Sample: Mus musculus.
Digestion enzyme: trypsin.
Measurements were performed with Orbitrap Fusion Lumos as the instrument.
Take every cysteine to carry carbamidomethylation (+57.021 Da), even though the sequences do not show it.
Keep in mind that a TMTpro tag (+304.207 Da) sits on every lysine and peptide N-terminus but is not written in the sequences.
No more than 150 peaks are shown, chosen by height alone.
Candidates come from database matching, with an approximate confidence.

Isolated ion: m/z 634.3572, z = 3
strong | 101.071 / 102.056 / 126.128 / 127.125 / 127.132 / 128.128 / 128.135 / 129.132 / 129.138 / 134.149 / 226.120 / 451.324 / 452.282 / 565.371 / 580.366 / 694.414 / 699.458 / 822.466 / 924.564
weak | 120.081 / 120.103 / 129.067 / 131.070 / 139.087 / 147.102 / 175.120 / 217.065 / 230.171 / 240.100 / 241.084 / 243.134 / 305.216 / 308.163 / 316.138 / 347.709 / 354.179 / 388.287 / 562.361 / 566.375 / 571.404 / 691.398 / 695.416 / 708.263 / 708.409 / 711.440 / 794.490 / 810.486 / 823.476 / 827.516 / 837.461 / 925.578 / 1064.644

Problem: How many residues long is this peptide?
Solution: 10 residues.

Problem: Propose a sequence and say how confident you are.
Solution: FLEQLEEQEK
Estimated confidence: 99%

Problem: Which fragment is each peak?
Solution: Imm-Q 101.071 | Imm-E 102.056 | Imm-F 120.081 | reporter ion 126.128 | reporter ion 127.125 | reporter ion 127.132 | reporter ion 128.128 | reporter ion 128.135 | reporter ion 129.132 | reporter ion 129.138 | reporter ion 134.149 | internal-LE 243.134 | intact tag 305.216 | y1 451.324 | b1 452.282 | y2-H2O 562.361 | b2 565.371 | b2 iso1 566.375 | y2 580.366 | y3-NH3 691.398 | b3 694.414 | b3 iso1 695.416 | y3 708.409 | b4 822.466 | b4 iso1 823.476 | y4 837.461

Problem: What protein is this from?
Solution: RB1-inducible coiled-coil protein 1 (Rb1cc1, Q9ESK9), residues 1298 to 1307.